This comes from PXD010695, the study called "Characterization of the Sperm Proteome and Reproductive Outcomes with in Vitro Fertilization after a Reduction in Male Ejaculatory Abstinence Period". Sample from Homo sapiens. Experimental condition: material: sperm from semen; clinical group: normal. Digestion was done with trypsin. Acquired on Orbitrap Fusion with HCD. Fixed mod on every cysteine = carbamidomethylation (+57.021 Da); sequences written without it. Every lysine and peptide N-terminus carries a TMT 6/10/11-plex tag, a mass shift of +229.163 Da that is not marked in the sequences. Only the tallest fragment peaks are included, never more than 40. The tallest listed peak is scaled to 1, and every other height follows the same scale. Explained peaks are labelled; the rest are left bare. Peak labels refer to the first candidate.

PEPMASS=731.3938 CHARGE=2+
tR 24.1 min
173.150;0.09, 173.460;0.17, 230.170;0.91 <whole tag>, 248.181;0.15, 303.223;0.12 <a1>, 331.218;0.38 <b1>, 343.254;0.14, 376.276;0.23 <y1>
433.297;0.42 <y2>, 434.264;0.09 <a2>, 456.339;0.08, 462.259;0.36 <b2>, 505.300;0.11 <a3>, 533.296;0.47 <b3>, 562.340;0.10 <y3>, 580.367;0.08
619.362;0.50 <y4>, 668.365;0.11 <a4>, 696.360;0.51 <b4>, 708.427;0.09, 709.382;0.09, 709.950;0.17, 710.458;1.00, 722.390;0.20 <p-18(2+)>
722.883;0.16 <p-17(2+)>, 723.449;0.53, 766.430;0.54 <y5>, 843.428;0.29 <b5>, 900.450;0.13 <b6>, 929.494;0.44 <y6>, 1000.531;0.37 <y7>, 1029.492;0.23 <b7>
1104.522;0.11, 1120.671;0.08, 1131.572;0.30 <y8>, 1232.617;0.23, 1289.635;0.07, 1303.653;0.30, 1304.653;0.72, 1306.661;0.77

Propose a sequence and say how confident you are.
TMAYFGEGK [99%]

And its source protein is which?
Neurotrypsin (PRSS12, P56730), residues 551 to 559.